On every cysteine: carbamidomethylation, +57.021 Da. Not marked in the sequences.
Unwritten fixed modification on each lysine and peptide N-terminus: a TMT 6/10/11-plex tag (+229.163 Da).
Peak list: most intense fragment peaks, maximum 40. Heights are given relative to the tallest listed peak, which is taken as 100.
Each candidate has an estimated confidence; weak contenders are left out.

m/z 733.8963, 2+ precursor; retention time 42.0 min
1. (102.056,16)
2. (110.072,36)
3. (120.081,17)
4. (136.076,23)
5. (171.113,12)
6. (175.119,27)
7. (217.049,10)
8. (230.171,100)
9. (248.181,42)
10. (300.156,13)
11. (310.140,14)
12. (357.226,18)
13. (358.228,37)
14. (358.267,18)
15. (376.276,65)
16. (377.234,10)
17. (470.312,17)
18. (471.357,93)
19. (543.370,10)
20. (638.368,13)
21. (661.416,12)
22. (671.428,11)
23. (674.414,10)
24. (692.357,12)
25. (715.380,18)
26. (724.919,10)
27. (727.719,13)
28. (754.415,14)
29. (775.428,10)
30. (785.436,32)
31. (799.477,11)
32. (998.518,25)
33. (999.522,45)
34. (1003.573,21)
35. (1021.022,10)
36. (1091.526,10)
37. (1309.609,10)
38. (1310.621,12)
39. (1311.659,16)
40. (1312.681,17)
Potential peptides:
1. FWEHFDK [0.90]
Modified residues: only the fixed ones
Calculated monoisotopic mass: 1465.7760 Da
Backbone bonds with an ion: 4 of 6
Stretches of unproven order: W2-E3, F5-D6
Peak annotations: 230.171 = cleaved tag | 376.276 = y1 | 110.072 = H immonium | 120.081 = F immonium | 102.056 = E immonium | 638.368 = y3 | 692.357 = b3 | 1091.526 = b6 | 377.234 = b1 | 775.428 = y4

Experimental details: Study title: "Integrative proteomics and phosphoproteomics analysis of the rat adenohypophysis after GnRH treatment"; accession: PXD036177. In terms of species, the sample is from Rattus norvegicus. Experimental condition: material: adenohypophysis; multiplexed conditions: negative control and GnRH (gonadorelin) treated. Digestion protease: trypsin. Recorded with HCD fragmentation (instrument: Q Exactive HF).